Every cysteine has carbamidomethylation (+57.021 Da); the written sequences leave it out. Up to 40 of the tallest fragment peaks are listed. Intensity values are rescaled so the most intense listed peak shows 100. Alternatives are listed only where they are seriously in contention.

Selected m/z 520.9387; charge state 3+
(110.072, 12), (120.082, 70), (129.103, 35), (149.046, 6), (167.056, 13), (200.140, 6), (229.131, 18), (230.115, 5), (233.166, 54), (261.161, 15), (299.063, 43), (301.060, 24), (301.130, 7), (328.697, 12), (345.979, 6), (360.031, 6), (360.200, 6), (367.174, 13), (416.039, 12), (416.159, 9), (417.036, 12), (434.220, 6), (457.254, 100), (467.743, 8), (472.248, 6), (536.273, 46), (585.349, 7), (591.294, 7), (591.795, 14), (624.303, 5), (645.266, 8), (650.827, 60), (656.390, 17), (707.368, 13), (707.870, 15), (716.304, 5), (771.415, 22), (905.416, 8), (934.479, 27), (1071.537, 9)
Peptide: FLTQHYDAKPQGR
Confidence: very high
Modifications: none
Mass error: +6.3 ppm
Explained intensity: 75%
Bonds covered: 9 of 12
Measured neutral mass: 1559.794 Da
Residues whose order the peaks leave open: T3-Q4, Q11-R13
Ion assignments:
imm. H	110.072
imm. F	120.082
int. AK	200.140
y4 2+	229.131
int. TQ	230.115
a2	233.166
b2	261.161
int. HY	301.130
y6 2+	328.697
y3	360.200
int. TQH	367.174
int. HYD	416.159
y11 3+	434.220
y4	457.254
y8 2+	467.743
y9 2+	536.273
y5	585.349
y10-H2O 2+	591.294
y11 2+	650.827
y6	656.390
y12 2+	707.368
y12 2+ iso1	707.870
y7	771.415
b7	905.416
y8	934.479
y9	1071.537

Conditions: Species sampled: Homo sapiens. Method used for fragmentation: HCD.